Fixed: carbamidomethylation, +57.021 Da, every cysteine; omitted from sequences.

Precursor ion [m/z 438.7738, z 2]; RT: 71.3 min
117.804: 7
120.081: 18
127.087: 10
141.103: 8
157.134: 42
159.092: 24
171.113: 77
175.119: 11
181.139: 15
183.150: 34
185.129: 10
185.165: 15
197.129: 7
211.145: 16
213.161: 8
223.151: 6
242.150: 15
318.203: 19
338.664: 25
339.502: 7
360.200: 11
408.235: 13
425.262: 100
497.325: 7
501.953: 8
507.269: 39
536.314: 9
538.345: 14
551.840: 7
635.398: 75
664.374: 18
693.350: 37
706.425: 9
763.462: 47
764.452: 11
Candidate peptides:
- LGAPLPFR(+6.02): 99%
PTMs: a heavy SILAC label on R8 | Molecular formula: C36[13C]6H67N11O9 | Cleavages seen: 6 of 7 | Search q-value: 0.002 | From protein: Arrestin domain-containing protein 1 (ARRDC1, Q8N5I2) | Protein positions: 32-39 | Organism: Homo sapiens | Measured neutral mass: 875.533 Da | Residues whose order the peaks leave open: P6-F7
Marked peaks: y1 (181.139) | y3 (425.262) | y4 (538.345) | y5 (635.398) | y5²⁺ (318.203) | y7 (763.462) | b2 (171.113) | b3 (242.150) | y3-NH3 (408.235) | internal-PL-CO (183.150) | internal-PL (211.145) | imm(F) (120.081)

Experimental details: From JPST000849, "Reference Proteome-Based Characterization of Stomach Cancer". The origin of the sample is Homo sapiens. Sample conditions: strain: MKN-45; material: cells; health: stomach cancer; fraction: fraction 7. The digest was prepared with trypsin. Instrument = Q Exactive; fragmentation = HCD.